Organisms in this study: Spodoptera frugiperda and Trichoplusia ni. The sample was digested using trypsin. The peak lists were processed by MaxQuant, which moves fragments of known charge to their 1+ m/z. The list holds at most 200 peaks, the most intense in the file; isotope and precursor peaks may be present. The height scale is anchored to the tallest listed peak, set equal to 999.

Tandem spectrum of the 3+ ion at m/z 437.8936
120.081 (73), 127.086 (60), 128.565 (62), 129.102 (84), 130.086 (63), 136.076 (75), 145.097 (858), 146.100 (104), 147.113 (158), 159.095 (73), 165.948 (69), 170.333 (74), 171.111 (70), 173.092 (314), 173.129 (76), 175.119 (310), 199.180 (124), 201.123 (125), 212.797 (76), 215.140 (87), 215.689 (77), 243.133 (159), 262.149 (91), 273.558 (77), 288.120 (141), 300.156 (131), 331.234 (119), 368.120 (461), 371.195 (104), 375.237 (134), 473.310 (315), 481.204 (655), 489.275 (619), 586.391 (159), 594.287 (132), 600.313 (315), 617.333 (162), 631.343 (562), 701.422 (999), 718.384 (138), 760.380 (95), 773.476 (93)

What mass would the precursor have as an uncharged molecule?
Result 1310.659 Da; calc: (m/z − 1.00728) × 3.

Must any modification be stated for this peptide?
The answer is no.

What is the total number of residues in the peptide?
Peptide length = 11 residues.

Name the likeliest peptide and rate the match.
HDDLLTQNLSR [almost certain, 99%]

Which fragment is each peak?
175.12 -> y1; 262.15 -> y2; 368.12 -> b3; 375.24 -> y3; 481.20 -> b4; 489.28 -> y4; 594.29 -> b5; 600.31 -> y5-NH3; 617.33 -> y5; 718.38 -> y6

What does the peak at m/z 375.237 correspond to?
m/z 375.237: y3, the last 3 residues (LSR), charge 1+.

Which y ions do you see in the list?
y1, y2, y3, y4, y5 and y6.